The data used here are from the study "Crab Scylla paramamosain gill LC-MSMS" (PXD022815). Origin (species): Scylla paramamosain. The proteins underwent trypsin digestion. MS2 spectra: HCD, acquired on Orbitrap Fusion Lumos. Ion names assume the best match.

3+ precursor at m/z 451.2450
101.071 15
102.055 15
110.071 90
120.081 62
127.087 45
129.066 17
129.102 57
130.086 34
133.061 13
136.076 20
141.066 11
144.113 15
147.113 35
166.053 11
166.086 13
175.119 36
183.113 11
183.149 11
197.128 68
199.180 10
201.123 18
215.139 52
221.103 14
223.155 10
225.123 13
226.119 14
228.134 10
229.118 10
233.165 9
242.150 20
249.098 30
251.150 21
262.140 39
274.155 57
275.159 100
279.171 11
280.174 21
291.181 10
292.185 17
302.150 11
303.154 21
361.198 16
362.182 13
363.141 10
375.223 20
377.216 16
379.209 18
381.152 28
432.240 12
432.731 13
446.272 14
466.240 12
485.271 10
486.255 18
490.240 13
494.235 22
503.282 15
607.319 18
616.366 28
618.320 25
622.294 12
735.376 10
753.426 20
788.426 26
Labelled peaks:
y(1) +K	147.113
y(2) +D	262.140
y(3) +L	375.223
y(4) +Q	503.282
y(5) +L	616.366
y(6) +H	753.426
y(6)++	377.216
y(1)-H2O	129.102
y(1)-NH3	130.086
y(4)-H2O	485.271
y(4)-NH3	486.255
y(7)-H2O++	432.240
y(7)-NH3++	432.731
b(2)-H2O	225.123
a(1)	102.055
a(2)	215.139
QHL internal	379.209
DQH internal	381.152
LDQH internal	494.235
immonium Q	101.071
immonium H	110.071
Sequences that fit:
1. ELLDQHLQLDK [0.99]
Monoisotopic mass: 1350.7143 Da | Precursor mass error: -0.9 ppm | Explained intensity: 38% | Cleavages seen: 6 of 10 | Neutral mass: 1350.713 Da | Stretches of unproven order: E1-Q5